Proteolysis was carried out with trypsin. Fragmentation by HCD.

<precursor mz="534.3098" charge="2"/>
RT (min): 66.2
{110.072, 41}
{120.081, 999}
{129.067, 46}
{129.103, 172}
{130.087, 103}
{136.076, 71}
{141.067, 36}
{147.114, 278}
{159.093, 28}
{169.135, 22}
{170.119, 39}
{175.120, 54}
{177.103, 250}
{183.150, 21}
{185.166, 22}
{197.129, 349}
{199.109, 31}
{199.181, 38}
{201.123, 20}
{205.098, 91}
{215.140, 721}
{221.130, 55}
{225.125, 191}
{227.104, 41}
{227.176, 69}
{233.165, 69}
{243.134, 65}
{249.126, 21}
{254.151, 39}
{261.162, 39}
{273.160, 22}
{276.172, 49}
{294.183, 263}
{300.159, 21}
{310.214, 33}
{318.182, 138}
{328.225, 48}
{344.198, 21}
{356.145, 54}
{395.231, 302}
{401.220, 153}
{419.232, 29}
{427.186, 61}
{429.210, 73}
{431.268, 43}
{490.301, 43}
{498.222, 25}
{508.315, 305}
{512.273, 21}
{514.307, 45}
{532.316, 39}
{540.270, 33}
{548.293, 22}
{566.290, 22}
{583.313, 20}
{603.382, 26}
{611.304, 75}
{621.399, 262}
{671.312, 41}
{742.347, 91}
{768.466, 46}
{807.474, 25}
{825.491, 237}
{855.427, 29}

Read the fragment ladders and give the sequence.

Precursor: m/z 534.3098; charge: 2+; neutral mass: 1066.605 Da.

y ladder, read from the C-terminal end, beginning with water plus a proton (19.018):
y1 147.114: +128.096 = K
y2 294.183: +147.069 = F
y3 395.231: +101.048 = T
y4 508.315: +113.084 = L/I
y5 621.399: +113.084 = L/I
y6 768.466: +147.067 = F
y7 825.491: +57.025 = G
What is left from the last y ion to MH+: 242.12 = possibly E + L/I, or K + N, or N + Q (order not shown)

Here is the b series, read from the N-terminus and starting from a proton (1.007):
b2 243.134: +242.127 = possibly E + L/I, or K + N (order not shown)
b3 300.159: +57.025 = G

That gives <242.127>GFLLTFK; these steps do not settle the rest. Each L may be isoleucine.

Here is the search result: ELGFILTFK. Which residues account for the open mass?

242.127 = EL (calculated 242.127)
Total: 1066.606 Da calculated, 1066.605 Da from the precursor.

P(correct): 99%
Peak identities: 147.114: y1, 294.183: y2, 395.231: y3, 508.315: y4, 621.399: y5, 768.466: y6, 825.491: y7, 243.134: b2, 300.159: b3, 129.103: y1-H2O, 130.087: y1-NH3, 276.172: y2-H2O, 490.301: y4-H2O, 807.474: y7-H2O, 225.125: b2-H2O, 215.140: a2, 177.103: GF-CO internal, 199.181: IL-CO internal, 205.098: GF internal, 221.130: TF-CO internal, 227.176: IL internal, 233.165: FI-CO internal, 249.126: TF internal, 261.162: FI internal, 310.214: ILT-H2O internal, 318.182: LGF internal, 328.225: ILT internal, 431.268: LGFI internal, 120.081: imm(F)